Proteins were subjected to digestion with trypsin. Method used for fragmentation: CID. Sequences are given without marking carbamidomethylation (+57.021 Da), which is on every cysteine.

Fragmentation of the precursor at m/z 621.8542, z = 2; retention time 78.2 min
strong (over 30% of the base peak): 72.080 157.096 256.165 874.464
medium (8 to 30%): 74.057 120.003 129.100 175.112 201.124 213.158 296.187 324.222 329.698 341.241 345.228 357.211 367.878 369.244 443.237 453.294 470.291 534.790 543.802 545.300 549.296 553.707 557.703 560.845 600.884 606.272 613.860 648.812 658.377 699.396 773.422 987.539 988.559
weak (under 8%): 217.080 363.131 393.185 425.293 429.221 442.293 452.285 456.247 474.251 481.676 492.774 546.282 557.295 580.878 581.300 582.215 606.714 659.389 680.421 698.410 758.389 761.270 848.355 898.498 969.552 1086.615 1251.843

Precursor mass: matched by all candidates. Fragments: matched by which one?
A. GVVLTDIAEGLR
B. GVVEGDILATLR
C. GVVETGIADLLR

Chosen: A (GVVLTDIAEGLR).

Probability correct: 99%
Marked peaks: 72.080 -> immonium V | 129.100 -> a(2) | 157.096 -> b(2) | 213.158 -> internal-VL | 217.080 -> internal-TD | 256.165 -> b(3) | 329.698 -> y(6)++ | 345.228 -> y(3) | 369.244 -> b(4) | 429.221 -> y(8)-NH3++ | 452.285 -> b(5)-H2O | 470.291 -> b(5) | 543.802 -> y(10)++ | 545.300 -> y(5) | 658.377 -> y(6) | 698.410 -> b(7) | 773.422 -> y(7) | 874.464 -> y(8) | 898.498 -> b(9) | 969.552 -> y(9)-H2O | 987.539 -> y(9) | 1086.615 -> y(10)